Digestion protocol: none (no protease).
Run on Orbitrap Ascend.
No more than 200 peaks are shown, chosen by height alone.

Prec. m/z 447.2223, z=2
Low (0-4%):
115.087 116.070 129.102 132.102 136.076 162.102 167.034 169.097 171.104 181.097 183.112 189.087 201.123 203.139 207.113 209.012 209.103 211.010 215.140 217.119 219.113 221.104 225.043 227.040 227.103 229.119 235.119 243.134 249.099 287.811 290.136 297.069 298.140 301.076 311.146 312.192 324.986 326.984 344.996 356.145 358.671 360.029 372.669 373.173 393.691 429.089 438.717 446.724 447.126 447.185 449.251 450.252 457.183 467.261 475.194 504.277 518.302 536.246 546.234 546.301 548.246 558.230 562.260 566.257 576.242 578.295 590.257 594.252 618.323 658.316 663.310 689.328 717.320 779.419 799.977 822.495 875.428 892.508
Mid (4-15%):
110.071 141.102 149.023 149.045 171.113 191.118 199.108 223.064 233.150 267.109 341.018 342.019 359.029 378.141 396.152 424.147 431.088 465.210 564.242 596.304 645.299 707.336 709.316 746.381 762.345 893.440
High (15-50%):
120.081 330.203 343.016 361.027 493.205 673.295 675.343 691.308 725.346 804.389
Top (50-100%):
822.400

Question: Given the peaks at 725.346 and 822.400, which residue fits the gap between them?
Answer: The match is proline (P): gap 97.054, residue mass 97.053.

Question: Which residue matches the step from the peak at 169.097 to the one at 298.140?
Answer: The peaks are 129.043 apart, matching glutamate (E) with residue mass 129.043.

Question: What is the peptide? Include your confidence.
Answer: APEEHPTL (99%)

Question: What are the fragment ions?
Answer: 110.07 is Imm-H, 132.10 is y1, 141.10 is a2, 169.10 is b2, 215.14 is y2-H2O, 233.15 is y2, 298.14 is b3, 312.19 is y3-H2O, 330.20 is y3, 356.15 is int(PEE), 372.67 is b7-H2O^2, 378.14 is int(EEH-H2O), 396.15 is int(EEH), 449.25 is y4-H2O, 450.25 is y4-H2O+i, 465.21 is int(EHPT), 467.26 is y4, 493.21 is int(PEEH), 536.25 is a5, 546.23 is b5-H2O, 564.24 is b5, 578.30 is y5-H2O, 590.26 is int(PEEHP), 596.30 is y5, 691.31 is int(PEEHPT), 707.34 is y6-H2O, 725.35 is y6, 762.35 is b7, 804.39 is y7-H2O, 822.40 is y7, 893.44 is p

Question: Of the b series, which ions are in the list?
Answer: b2, b3, b5 and b7.

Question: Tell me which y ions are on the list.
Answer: y1, y2, y3, y4, y5, y6 and y7.

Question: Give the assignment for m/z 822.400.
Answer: The peak at m/z 822.400 belongs to y7, i.e. the last 7 residues (PEEHPTL), charge 1+.